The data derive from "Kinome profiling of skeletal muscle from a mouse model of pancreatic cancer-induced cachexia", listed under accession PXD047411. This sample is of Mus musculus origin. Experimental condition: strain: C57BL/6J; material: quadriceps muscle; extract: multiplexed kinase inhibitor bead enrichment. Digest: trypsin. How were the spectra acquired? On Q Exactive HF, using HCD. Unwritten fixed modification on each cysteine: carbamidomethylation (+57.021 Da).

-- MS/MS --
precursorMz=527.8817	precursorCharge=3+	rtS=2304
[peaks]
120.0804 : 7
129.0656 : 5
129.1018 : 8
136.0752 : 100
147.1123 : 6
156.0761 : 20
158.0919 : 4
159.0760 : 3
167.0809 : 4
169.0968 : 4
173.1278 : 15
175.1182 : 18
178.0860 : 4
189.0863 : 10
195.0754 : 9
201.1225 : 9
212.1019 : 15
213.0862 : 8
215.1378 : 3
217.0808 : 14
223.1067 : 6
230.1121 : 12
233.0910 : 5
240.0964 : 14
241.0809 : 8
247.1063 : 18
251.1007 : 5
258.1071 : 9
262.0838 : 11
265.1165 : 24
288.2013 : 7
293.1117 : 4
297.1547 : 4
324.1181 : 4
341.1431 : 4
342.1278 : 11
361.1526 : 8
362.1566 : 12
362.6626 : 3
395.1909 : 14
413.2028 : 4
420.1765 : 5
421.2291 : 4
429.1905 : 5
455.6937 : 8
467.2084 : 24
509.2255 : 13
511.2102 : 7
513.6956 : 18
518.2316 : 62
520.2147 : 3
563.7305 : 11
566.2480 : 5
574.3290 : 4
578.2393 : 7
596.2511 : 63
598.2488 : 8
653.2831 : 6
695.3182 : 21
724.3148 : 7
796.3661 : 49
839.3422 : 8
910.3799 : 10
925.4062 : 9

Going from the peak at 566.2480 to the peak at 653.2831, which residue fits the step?
The distance between the peaks is 87.0351, which fits the residue mass of serine (S), 87.0320.

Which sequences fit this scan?
EYYSEADASHCIH, probability 99%

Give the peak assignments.
156.0761: y1, 429.1905: y3, 566.2480: y4, 653.2831: y5, 724.3148: y6, 362.6626: y6²⁺, 839.3422: y7, 420.1765: y7²⁺, 910.3799: y8, 455.6937: y8²⁺, 520.2147: y9²⁺, 563.7305: y10²⁺, 293.1117: b2, 511.2102: y9-H2O²⁺, 265.1165: a2, 258.1071: int ADA, 136.0752: imm(Y)